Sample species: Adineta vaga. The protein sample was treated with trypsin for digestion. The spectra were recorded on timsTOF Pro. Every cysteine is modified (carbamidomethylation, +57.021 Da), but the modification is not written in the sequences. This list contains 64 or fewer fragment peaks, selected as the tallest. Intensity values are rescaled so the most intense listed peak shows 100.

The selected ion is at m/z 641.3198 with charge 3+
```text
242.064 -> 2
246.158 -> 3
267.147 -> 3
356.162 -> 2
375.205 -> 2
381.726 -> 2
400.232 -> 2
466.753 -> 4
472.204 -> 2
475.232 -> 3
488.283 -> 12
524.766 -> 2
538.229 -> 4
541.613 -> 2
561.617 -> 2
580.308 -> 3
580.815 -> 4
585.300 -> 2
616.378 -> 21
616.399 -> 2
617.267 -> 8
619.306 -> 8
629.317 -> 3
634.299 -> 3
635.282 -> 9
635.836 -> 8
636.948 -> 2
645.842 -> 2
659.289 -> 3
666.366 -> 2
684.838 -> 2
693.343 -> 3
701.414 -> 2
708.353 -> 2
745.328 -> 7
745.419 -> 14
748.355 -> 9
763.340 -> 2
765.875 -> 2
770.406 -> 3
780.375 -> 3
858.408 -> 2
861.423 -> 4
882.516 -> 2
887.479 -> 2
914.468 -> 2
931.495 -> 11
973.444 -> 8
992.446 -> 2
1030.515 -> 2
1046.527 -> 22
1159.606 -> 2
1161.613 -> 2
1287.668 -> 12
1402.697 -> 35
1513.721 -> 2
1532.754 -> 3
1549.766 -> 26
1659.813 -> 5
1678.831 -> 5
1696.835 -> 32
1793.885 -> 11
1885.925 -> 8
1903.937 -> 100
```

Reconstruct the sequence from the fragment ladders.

The precursor m/z of 641.3198 at charge 3+ translates to a neutral mass of 1920.938 Da.

y series, reading in from the C-terminus, initial value water plus a proton (19.018):
y2 246.158: +227.140 = possibly A + R, or L/I + N, or Q + V (order not shown)
y4 488.283: +242.125 = possibly E + L/I, or K + N (order not shown)
y5 616.378: +128.095 = K
y6 745.419: +129.041 = E
y7 931.495: +186.076 = W
y8 1046.527: +115.032 = D
y9 1159.606: +113.079 = L/I
y10 1287.668: +128.062 = Q
y11 1402.697: +115.029 = D
y12 1549.766: +147.069 = F
y13 1696.835: +147.069 = F
y14 1793.885: +97.050 = P
The last y ion falls 128.06 short of MH+, which corresponds to Q

The b series is read from the N-terminus and starts from a proton (1.007):
b? 635.282: +634.275 = a stretch that the mass alone does not identify
b? 763.340: +128.058 = Q

Result: QPFFDQLDWEK{242.125}{227.140}, incomplete where a mass is shown. Read L as L or I.

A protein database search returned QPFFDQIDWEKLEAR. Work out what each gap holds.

LE accounts for the 242.125 gap (calc. 242.127).
AR accounts for the 227.140 gap (calc. 227.138).
Calculated mass 1920.937 Da; observed 1920.938 Da.

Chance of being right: 99%
Interpreted peaks: 1402.697 y11, 1696.835 y13, 1549.766 y12, 1046.527 y8, 616.378 y5, 745.419 y6, 488.283 y4, 1287.668 y10, 931.495 y7, 1793.885 y14, 635.282 b5, 617.267 b5-H2O, 973.444 b8-H2O, 745.328 b6-H2O, 1678.831 y13-H2O, 538.229 int FFDQ, 580.815 y9^2 isotope, 580.308 y9^2, 693.343 y11-NH3^2, 246.158 y2, 858.408 b7-H2O, 914.468 y7-NH3, 356.162 b3-NH3, 1159.606 y9, 763.340 b6, 472.204 int DQID